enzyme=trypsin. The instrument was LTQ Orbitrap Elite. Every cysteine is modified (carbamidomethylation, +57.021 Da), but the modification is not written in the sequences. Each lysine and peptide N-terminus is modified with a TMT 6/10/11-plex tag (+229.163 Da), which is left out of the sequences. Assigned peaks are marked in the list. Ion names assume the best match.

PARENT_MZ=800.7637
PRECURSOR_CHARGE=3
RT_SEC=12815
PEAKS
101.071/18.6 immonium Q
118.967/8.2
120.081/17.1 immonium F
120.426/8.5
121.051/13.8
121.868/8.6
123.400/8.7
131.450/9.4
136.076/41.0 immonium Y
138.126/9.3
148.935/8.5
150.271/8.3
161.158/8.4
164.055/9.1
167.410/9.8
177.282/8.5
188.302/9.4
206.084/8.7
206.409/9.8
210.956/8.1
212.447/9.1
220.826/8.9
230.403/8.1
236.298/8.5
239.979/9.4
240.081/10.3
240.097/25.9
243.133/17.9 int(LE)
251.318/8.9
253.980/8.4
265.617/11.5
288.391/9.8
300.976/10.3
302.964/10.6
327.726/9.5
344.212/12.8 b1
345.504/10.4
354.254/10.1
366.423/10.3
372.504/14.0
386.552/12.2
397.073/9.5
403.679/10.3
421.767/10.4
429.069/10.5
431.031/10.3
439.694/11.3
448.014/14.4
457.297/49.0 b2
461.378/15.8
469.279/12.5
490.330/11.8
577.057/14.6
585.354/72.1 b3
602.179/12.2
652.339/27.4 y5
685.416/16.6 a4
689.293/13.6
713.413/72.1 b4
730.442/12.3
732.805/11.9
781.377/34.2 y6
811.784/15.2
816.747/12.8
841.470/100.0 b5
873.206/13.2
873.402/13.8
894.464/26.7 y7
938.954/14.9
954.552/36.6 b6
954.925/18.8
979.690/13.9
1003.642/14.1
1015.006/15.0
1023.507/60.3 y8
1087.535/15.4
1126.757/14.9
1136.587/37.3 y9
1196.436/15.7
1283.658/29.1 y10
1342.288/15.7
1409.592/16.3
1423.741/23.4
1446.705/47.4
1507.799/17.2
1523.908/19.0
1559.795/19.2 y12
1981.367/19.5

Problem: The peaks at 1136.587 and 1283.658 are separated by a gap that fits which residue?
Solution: Taking the difference yields 147.071, in agreement with phenylalanine (F), residue mass 147.068.

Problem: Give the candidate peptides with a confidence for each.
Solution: NLQQQIYFLELESNYLR (prob. 0.99)

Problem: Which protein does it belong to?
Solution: Uncharacterized protein (MGAL_10B076897, A0A8B6DI09), residues 124 to 140.

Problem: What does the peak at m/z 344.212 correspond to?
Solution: The ion b1 accounts for m/z 344.212: the first residue (N), charge 1+.

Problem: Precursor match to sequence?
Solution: The mass error is +0.2 ppm, as the calculated m/z is 800.7635.

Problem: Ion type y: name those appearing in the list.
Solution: y5, y6, y7, y8, y9, y10 and y12.